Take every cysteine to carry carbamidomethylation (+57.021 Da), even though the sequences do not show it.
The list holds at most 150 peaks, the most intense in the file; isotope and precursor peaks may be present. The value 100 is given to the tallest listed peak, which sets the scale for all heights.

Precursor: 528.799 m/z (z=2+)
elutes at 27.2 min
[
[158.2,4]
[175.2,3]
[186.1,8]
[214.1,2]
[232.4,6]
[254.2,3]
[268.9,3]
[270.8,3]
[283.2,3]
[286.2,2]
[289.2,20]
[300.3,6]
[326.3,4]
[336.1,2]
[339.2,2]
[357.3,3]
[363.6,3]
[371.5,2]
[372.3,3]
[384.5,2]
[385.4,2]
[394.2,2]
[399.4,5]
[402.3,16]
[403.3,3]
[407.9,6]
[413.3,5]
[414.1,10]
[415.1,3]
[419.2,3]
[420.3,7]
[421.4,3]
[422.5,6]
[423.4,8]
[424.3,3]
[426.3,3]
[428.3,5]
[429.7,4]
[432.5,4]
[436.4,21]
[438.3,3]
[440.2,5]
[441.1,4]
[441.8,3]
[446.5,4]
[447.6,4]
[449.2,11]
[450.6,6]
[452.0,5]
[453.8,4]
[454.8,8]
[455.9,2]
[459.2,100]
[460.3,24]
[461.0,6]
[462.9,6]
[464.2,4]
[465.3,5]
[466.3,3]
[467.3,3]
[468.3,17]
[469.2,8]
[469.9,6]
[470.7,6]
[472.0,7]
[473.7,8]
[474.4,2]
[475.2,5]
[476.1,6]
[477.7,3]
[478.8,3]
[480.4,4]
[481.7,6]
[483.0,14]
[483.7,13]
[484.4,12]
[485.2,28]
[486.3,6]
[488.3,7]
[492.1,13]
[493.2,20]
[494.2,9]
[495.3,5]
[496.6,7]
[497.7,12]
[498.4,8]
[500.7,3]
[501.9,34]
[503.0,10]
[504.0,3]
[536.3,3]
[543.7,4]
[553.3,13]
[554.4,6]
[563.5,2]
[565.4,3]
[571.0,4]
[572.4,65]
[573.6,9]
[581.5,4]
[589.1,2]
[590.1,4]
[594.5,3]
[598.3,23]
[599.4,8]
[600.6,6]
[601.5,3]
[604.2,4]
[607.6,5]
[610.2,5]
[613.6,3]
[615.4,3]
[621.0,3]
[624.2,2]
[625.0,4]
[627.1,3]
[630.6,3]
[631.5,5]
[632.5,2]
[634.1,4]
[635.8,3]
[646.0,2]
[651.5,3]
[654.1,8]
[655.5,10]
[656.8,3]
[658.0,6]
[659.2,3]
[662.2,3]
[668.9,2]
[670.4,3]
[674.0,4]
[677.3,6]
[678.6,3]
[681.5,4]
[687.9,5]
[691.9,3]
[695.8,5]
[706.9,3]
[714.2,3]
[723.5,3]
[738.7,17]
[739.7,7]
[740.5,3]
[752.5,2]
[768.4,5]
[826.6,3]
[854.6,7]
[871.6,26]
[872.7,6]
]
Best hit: SSARVPGLNR
ID confidence: 0.90
Could also be: none
Formula: C43H77N17O14; Matched intensity: 20%; Backbone bonds with an ion: 2 of 9; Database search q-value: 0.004; Precursor neutral mass: 1055.583 Da; Termini: one end was not made by the enzyme
Peak labels: 289.2 is y2; 402.3 is y3 or b4; 459.2 is y4; 460.3 is y4 M+1; 484.4 is b5-17; 598.3 is b6; 599.4 is b6 M+1; 655.5 is y6 or b7

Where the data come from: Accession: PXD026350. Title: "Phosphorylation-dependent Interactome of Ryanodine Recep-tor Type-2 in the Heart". The sample derives from Mus musculus. Sample details: material: heart ventricle lysate; treatment: anti-RyR2 antibody. Protease: trypsin. Mass spectrometer: LTQ Orbitrap Discovery. Fragmentation method: CID. Fragment m/z values are accurate only to about 0.5.